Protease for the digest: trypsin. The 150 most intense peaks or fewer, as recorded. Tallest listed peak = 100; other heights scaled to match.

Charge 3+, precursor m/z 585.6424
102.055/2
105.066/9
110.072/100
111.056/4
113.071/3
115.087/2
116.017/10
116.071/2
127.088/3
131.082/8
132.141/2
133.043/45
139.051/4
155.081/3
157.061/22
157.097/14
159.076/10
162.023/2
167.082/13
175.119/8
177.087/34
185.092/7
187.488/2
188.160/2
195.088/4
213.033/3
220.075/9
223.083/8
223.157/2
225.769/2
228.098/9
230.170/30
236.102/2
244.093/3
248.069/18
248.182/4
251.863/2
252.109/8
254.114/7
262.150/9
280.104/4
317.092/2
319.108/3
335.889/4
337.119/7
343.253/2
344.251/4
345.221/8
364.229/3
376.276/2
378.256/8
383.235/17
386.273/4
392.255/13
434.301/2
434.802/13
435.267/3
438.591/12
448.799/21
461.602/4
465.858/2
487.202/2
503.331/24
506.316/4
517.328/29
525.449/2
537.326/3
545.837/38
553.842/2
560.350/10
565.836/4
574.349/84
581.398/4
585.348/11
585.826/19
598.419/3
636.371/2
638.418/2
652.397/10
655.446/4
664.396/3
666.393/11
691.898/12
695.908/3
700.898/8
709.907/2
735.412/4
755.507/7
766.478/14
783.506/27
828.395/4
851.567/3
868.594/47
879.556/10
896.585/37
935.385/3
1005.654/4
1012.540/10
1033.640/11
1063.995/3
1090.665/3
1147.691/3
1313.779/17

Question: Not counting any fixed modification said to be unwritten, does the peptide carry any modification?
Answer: Yes, a TMT 6/10/11-plex tag on the N-terminus and carbamidomethylation on C13.

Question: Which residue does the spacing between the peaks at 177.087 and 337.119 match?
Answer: It works out to 160.032, which fits cysteine (C) with carbamidomethylation (residue mass 160.031).

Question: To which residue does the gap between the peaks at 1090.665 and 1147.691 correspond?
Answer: A gap of 57.026 fits glycine (G), residue mass 57.021.

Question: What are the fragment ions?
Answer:
* 177.09 = y2 +SA
* 337.12 = y3 +C[+57.0215]
* 386.27 = b1 +[+229.1629]-R
* 598.42 = b3 +VL
* 655.45 = b4 +G
* 783.51 = b5 +Q
* 392.26 = b5++
* 896.59 = b6 +L
* 448.80 = b6++
* 1033.64 = b7 +H
* 517.33 = b7++
* 1090.67 = b8 +G
* 545.84 = b8++
* 1147.69 = b9 +G
* 574.35 = b9++
* 666.39 = b11++ +PS
* 709.91 = b12++ +S
* 159.08 = y2-H2O
* 319.11 = y3-H2O
* 581.40 = b3-NH3
* 638.42 = b4-NH3
* 766.48 = b5-NH3
* 879.56 = b6-NH3
* 537.33 = b8-NH3++
* 565.84 = b9-NH3++
* 1313.78 = b11-H2O
* 700.90 = b12-H2O++
* 755.51 = a5
* 868.59 = a6
* 1005.65 = a7
* 127.09 = int. GP-CO
* 155.08 = int. GP
* 157.10 = int. PS-CO
* 167.08 = int. PS-H2O
* 185.09 = int. PS
* 195.09 = int. HG
* 220.08 = int. SC[+57.0215]-CO
* 248.07 = int. SC[+57.0215]
* 252.11 = int. HGG
* 110.07 = immonium H
* 133.04 = immonium C(cam)
* 230.17 = intact tag

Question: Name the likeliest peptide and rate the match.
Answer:
#1 [+229.1629]-RVLGQLHGGPSSC[+57.0215]SA [99%]

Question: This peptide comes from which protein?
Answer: Lysyl endopeptidase (Q7M135, Lysobacter enzymogenes), residues 204 to 218; number of other genes with the same peptide: 1.

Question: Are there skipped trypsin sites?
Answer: 1 in total, after R1.

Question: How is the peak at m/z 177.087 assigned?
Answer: The signal at m/z 177.087 is annotated y2: the last 2 residues (SA), charge 1+.

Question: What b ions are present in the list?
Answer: b1, b3, b4, b5, b6, b7, b8, b9, b11 and b12.